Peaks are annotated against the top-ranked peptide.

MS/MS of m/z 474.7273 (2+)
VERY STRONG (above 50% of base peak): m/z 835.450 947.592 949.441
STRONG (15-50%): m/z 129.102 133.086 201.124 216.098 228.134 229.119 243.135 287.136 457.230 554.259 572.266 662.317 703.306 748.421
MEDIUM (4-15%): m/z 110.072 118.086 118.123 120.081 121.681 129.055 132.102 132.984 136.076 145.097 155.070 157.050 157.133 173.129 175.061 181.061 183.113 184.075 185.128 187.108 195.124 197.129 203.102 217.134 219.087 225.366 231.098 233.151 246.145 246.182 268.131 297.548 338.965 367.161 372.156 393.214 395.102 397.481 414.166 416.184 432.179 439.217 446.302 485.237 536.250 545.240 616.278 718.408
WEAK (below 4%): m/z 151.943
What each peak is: 118.086 -> y1 | 216.098 -> b2 | 228.134 -> y2-H2O | 229.119 -> y2-NH3 | 246.145 -> y2 | 287.136 -> b3 | 367.161 -> b4-NH3 | 545.240 -> PSTMQ internal | 554.259 -> b6-H2O | 572.266 -> b6 | 662.317 -> y6 | 703.306 -> b7
Peptide call: SQAPSTMQV, secure, 98%
Molecular formula: C38H65N11O15S
Mass error: +1.9 ppm
Explained intensity: 25%
Cleavages seen: 5 of 8
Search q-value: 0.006
Species: Homo sapiens
Measured neutral mass: 947.440 Da

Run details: The biological material was derived from Homo sapiens. Sample details: material: primary tumor tissue (colon); clinical group: colorectal adenocarcinoma; extract: HLA class I peptides (W6/32 immunoprecipitation). Note that the peptides were measured with no protease digestion. Recorded on Orbitrap Ascend.